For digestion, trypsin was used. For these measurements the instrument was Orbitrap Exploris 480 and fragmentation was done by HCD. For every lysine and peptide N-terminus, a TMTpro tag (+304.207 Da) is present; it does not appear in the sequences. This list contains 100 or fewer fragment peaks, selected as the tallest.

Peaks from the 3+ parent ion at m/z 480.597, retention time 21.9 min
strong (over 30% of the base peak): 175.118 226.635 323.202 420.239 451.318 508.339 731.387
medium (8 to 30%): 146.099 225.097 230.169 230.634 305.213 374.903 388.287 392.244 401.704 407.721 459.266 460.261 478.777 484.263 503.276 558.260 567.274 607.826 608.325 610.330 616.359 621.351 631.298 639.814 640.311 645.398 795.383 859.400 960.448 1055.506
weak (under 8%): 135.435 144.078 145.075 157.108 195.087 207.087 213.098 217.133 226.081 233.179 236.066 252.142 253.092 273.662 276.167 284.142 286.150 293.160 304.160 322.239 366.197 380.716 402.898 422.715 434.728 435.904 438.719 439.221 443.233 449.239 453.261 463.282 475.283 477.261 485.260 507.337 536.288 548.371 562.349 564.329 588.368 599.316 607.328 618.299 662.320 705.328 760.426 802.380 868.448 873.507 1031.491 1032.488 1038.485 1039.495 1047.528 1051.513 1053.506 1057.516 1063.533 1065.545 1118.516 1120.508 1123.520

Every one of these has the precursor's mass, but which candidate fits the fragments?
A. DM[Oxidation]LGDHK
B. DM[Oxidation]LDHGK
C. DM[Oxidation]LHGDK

Candidate B, DM[Oxidation]LDHGK. b and y ions matched: 7 for A, 10 for B and 6 for C.

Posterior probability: 99%
What each peak is: 451.318 y1, 508.339 y2, 645.398 y3, 323.202 y3(2+), 760.426 y4, 380.716 y4(2+), 873.507 y5, 420.239 b1, 567.274 b2, 795.383 b4, 503.276 b2-CH4SO, 616.359 b3-CH4SO, 731.387 b4-CH4SO, 868.448 b5-CH4SO, 392.244 a1, 459.266 p-CH4SO(3+), 305.213 cleaved tag